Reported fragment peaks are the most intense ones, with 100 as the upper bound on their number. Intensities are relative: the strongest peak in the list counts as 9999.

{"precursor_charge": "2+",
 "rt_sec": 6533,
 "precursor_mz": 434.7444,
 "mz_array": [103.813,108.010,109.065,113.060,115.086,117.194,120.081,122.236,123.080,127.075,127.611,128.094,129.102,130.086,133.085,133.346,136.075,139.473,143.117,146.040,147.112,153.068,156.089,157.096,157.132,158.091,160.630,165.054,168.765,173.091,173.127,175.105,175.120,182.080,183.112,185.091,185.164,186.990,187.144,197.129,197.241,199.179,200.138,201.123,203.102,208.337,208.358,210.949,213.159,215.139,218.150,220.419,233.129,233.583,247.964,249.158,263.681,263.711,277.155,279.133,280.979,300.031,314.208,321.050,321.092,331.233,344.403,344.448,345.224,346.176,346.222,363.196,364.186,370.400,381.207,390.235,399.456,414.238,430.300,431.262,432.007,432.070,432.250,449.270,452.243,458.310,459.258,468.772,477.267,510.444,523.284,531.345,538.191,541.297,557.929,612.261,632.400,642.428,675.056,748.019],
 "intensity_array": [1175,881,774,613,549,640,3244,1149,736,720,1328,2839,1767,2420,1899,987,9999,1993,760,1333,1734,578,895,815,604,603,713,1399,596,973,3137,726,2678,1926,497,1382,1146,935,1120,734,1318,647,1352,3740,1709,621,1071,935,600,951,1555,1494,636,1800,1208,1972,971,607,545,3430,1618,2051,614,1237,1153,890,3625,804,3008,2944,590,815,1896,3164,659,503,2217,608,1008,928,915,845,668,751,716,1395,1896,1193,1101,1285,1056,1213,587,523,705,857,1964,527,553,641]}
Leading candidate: YLSLLPY
ID confidence: 50%
Runners-up: none of these - 50%
Assignments: y1 = 182.080, y2 = 279.133, b2 = 277.155, b3 = 364.186, b4 = 477.267, b3-H2O = 346.176, b4-H2O = 459.258, a2 = 249.158, imm. Y = 136.075

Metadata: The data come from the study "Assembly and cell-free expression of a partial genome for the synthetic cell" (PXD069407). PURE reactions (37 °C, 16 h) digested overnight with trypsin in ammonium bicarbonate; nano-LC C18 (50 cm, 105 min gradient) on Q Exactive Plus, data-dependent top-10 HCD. Proteins were digested with trypsin.